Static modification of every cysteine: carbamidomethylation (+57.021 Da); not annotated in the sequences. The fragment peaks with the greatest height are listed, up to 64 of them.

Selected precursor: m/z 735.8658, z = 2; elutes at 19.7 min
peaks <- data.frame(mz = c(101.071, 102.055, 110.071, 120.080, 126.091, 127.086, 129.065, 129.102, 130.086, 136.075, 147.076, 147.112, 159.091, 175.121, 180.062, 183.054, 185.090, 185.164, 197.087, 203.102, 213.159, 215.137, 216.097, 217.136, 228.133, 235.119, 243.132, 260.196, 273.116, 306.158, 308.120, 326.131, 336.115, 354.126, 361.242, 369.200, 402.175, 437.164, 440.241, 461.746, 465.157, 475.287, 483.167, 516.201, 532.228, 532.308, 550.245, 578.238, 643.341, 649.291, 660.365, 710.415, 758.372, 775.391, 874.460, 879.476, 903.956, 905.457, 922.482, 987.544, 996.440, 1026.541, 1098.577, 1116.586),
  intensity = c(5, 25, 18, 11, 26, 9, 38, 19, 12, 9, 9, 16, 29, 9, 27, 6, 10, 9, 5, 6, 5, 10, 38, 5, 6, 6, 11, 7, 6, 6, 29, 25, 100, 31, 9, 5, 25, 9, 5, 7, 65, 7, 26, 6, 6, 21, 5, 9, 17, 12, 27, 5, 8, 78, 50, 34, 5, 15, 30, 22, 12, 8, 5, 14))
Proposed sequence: TNWFPDAVK[+43.0058]HGR - leaning
Assignments:
mz,ion
110.071,Imm-H
120.080,Imm-F
159.091,Imm-W
175.121,y1
216.097,b2
369.200,y3
402.175,b3
461.746,y8^2
532.228,b4-17
710.415,y6
905.457,y8-17
922.482,y8

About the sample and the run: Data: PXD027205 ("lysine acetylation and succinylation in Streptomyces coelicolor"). Organism(s): Streptomyces coelicolor. Proteins were proteolysed with trypsin. Instrument: Q Exactive HF-X, HCD.